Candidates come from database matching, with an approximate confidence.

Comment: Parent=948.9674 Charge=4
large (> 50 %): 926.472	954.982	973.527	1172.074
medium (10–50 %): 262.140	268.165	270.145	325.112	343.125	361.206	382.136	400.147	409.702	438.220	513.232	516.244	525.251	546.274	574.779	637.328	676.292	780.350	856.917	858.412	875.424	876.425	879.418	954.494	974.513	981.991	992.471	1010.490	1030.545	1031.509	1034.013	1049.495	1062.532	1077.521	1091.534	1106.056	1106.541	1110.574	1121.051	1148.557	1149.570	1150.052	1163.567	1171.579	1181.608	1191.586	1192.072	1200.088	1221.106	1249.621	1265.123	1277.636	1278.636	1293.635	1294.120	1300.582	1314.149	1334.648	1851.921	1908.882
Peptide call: no peptide assigned
Observed mass: 3791.840 Da

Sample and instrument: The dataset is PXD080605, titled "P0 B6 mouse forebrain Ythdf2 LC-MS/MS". Species: Mus musculus. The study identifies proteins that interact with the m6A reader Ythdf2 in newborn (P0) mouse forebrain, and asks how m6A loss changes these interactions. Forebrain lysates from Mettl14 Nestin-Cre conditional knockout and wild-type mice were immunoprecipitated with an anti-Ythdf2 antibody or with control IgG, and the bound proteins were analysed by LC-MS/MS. Sample details: strain: C57BL/6; material: forebrain; time: postnatal day 0; genotype: wild type; treatment: Ythdf2 antibody pull-down; extract: co-immunoprecipitation, in-gel digest. The proteins had been digested by trypsin. Spectra from Q Exactive Plus, fragmentation method HCD.